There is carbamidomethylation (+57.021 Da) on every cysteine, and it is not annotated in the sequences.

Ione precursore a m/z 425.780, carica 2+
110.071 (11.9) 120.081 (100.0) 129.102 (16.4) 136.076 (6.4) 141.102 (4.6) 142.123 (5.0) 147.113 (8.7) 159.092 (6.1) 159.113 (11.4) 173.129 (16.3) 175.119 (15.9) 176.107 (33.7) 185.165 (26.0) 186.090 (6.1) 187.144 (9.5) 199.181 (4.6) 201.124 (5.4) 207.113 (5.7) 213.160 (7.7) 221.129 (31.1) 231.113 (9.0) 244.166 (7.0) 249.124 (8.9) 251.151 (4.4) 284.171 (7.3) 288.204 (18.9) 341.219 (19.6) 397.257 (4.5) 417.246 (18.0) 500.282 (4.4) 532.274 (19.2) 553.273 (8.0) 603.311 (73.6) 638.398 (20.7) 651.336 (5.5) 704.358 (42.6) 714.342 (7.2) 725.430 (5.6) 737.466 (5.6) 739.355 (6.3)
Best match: LVLQLHK (prob. 90%)
PTMs: none
Formula: C40H71N11O9
Calculated mass: 849.5436 Da
Explained intensity: 17%
Observed mass: 849.545 Da
Order taken from the database: L3-Q4
Assignments:
  110.071 imm H
  129.102 y1-H2O+
  147.113 y1+
  185.165 a2+
  213.160 b2+
  284.171 y2+
  397.257 y3+
  638.398 y5+
  737.466 y6+

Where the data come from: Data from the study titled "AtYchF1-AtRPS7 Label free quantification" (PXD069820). Sample origin: Arabidopsis thaliana. Sample details: material: whole seedlings; time: 11 days old. Proteins were digested with trypsin. MS/MS on Orbitrap Fusion Lumos, fragmentation by HCD.